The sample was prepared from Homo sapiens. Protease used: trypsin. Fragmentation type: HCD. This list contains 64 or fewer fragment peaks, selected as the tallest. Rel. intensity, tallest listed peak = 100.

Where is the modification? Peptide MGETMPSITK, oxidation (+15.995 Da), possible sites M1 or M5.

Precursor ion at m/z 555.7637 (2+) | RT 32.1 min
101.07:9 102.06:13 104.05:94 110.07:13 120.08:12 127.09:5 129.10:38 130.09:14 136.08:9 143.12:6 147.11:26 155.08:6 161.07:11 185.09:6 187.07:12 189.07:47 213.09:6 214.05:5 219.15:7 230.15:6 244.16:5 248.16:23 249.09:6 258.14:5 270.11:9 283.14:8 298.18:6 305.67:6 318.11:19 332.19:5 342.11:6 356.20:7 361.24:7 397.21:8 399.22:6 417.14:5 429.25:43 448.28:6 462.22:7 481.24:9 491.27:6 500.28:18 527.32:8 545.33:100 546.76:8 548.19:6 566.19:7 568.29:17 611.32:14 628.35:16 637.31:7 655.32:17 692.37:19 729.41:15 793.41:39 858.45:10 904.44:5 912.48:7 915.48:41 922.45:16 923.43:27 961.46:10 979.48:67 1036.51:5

M5 is the modified position, so the peptide reads MGETM[Oxidation]PSITK. b2 at 189.07, y7 at 793.41 and y9 at 979.48: consistent with M5, not with M1.

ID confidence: confident
Ion assignments:
147.11 y1
248.16 y2
361.24 y3
448.28 y4
545.33 y5
692.37 y6
793.41 y7
397.21 y7(2+)
922.45 y8
979.48 y9
189.07 b2
318.11 b3
566.19 b5
129.10 y1-H2O
130.09 y1-NH3
230.15 y2-H2O
527.32 y5-H2O
729.41 y7-CH4SO
858.45 y8-CH4SO
904.44 y8-H2O
915.48 y9-CH4SO
961.46 y9-H2O
481.24 y9-H2O(2+)
548.19 b5-H2O
161.07 a2
546.76 precursor-H2O(2+)
185.09 int. PS
187.07 int. GE
249.09 int. TM[Oxidation]
298.18 int. PSI
399.22 int. PSIT
102.06 immonium E
104.05 immonium M